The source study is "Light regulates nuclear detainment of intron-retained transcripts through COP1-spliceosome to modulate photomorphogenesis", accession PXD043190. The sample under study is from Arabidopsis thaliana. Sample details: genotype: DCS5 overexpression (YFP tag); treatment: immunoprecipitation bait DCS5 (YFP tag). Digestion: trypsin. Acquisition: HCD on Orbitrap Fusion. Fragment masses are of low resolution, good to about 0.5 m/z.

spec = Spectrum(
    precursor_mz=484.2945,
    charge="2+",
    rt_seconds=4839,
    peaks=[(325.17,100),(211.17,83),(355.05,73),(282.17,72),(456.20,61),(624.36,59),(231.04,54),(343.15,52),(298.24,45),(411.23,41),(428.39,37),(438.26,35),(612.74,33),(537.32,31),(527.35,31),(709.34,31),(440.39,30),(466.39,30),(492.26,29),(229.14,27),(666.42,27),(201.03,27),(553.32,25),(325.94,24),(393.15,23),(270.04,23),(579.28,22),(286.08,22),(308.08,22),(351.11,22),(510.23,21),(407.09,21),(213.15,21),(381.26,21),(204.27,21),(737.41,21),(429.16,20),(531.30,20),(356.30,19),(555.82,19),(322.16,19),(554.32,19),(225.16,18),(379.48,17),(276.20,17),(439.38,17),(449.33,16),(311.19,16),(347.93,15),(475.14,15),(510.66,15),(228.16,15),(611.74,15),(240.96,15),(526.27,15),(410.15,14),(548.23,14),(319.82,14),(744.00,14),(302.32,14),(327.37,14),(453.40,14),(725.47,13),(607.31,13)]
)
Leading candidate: EVNIPIAVL
Chance of being right: 50%
Not ruled out: EVNLPIAVL (50%)
Observed mass: 966.574 Da
Fragment annotation (best match):
a2: 201.03
b2-H2O: 211.17
y2-H2O: 213.15
b2: 229.14
y2: 231.04
y3: 302.32
b3-H2O: 325.17
b3: 343.15
b4-H2O: 438.26
b4: 456.20
b5: 553.32
b6: 666.42
b7: 737.41